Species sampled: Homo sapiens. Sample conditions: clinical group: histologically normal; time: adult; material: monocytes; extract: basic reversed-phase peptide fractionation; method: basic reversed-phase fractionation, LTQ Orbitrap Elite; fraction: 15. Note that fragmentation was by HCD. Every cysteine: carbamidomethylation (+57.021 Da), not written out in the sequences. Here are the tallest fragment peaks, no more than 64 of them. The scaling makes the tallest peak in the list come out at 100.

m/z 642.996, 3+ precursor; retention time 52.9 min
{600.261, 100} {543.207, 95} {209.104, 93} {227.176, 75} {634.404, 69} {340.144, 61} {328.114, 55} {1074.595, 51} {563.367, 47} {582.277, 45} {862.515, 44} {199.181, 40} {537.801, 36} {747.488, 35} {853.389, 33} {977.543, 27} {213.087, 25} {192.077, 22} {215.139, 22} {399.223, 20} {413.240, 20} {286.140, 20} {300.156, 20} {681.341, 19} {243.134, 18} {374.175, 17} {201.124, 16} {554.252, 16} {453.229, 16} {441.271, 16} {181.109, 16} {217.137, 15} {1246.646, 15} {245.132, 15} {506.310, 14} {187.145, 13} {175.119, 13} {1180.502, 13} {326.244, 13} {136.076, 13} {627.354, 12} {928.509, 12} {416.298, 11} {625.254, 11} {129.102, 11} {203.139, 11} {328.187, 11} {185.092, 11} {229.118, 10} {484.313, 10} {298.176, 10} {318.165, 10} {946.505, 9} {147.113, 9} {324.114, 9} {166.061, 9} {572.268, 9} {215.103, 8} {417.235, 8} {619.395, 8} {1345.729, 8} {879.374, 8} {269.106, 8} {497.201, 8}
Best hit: AHMLEVGDPDDLAFLRK [99%]
Modified residues: none; Chemical formula: C85H135N23O26S; Backbone bonds with an ion: 13 of 16; Protein match: Mannosyl-oligosaccharide glucosidase (MOGS, Q13724); Protein positions: 520-536; Species: Homo sapiens; Neutral mass: 1925.966 Da
Ions assigned: b2+ = 209.104 | y5+ = 634.404 | b3+ = 340.144 | internal-DPD = 328.114 | y9+ = 1074.595 | y4+ = 563.367 | b5+ = 582.277 | y7+ = 862.515 | y9++ = 537.801 | y6+ = 747.488 | b8+ = 853.389 | y8+ = 977.543 | internal-DP = 213.087 | internal-LE-CO = 215.139 | internal-LEVG = 399.223 | internal-EVG = 286.140 | internal-DLA = 300.156 | b6+ = 681.341 | internal-LE = 243.134 | internal-MLE = 374.175 | internal-EV-CO = 201.124 | b4+ = 453.229 | a2+ = 181.109 | internal-ML-CO = 217.137 | y11+ = 1246.646 | internal-ML = 245.132 | b11+ = 1180.502 | y3+ = 416.298 | y1-H2O+ = 129.102 | internal-DP-CO = 185.092 | internal-EV = 229.118 | y1+ = 147.113 | internal-HM = 269.106